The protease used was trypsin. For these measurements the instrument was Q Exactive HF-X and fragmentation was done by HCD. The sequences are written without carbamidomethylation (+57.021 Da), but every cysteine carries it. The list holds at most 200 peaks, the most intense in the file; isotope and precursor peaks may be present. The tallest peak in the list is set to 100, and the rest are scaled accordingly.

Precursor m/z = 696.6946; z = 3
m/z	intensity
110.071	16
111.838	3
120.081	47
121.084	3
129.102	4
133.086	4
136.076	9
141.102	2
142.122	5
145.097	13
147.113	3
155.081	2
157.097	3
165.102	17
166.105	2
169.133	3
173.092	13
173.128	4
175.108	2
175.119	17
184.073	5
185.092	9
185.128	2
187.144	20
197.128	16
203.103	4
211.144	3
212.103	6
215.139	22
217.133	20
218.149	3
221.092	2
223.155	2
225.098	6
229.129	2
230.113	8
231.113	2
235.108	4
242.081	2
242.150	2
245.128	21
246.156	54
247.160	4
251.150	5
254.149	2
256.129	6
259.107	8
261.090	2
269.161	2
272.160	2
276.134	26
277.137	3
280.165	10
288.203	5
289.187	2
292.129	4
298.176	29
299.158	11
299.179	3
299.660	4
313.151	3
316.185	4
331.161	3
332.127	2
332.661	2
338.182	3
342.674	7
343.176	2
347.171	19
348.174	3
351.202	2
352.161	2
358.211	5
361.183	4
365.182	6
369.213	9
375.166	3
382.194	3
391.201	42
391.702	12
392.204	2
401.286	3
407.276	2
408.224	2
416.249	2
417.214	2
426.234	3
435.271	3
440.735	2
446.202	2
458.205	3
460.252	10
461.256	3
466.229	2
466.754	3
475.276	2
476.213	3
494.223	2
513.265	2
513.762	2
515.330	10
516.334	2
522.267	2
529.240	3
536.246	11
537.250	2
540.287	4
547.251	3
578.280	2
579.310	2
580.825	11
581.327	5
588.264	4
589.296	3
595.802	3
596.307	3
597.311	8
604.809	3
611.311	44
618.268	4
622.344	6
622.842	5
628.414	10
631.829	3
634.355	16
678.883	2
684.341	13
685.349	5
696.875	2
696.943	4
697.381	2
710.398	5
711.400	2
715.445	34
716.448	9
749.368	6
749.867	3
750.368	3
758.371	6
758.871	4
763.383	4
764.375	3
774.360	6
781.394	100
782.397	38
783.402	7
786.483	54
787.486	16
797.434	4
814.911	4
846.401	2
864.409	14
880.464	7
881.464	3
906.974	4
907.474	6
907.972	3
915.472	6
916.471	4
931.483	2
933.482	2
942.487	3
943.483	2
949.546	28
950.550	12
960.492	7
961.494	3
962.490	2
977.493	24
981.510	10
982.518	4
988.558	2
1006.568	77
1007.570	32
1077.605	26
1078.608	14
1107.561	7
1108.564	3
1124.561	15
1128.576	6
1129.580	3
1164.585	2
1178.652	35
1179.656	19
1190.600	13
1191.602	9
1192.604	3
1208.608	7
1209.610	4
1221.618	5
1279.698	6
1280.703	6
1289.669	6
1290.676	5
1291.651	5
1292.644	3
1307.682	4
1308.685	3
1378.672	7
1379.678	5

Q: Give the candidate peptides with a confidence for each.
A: FQALLHSYFTVPSHVDAR 99%

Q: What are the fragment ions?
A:
110.071  imm. H
120.081  imm. F
121.084  imm. F isotope
136.076  imm. Y
175.119  y1
229.129  y2-17
246.156  y2
247.160  y2 isotope
259.107  b2-17
276.134  b2
277.137  b2 isotope
280.165  internal TVP-18
298.176  internal TVP
299.158  y5^2+
299.179  internal TVP isotope
299.660  y5^2+ isotope
338.182  internal LHS
342.674  y6^2+
343.176  y6^2+ isotope
347.171  b3
348.174  b3 isotope
352.161  internal HVD
361.183  y3
382.194  y7-18^2+
391.201  y7^2+
391.702  y7^2+ isotope
392.204  y7^2+ 2nd isotope
435.271  internal ALLH
440.735  y8^2+
460.252  b4
461.256  b4 isotope
536.246  internal PSHVD
537.250  internal PSHVD isotope
595.802  b10-18^2+
596.307  b10-18^2+ isotope
597.311  y5
604.809  b10^2+
684.341  y6
685.349  y6 isotope
710.398  b6
711.400  b6 isotope
749.368  y13-18^2+
749.867  y13-18^2+ isotope
750.368  y13-18^2+ 2nd isotope
758.371  y13^2+
758.871  y13^2+ isotope
763.383  y7-18
764.375  y7-17
781.394  y7
782.397  y7 isotope
783.402  y7 2nd isotope
797.434  b7
814.911  b14^2+
880.464  y8
881.464  y8 isotope
906.974  y16^2+
907.474  y16^2+ isotope
907.972  y16^2+ 2nd isotope
942.487  b8-18
943.483  b8-18 isotope
960.492  b8
961.494  b8 isotope
962.490  b8 2nd isotope
981.510  y9
982.518  y9 isotope
1107.561  b9
1108.564  b9 isotope
1128.576  y10
1129.580  y10 isotope
1190.600  b10-18
1191.602  b10-18 isotope
1192.604  b10-18 2nd isotope
1208.608  b10
1209.610  b10 isotope
1289.669  b11-18
1290.676  b11-18 isotope
1291.651  y11
1292.644  y11 isotope
1307.682  b11
1308.685  b11 isotope
1378.672  y12
1379.678  y12 isotope
Probable co-eluting peptide: ITTAGYASLNLIR (2+), giving b2 215.139, y2 288.203, b3 316.185, y3 401.286, y4 515.330, y5 628.414, y6 715.445, y7 786.483, y8 949.546, y9 1006.568, y10 1077.605, y11 1178.652, y12 1279.698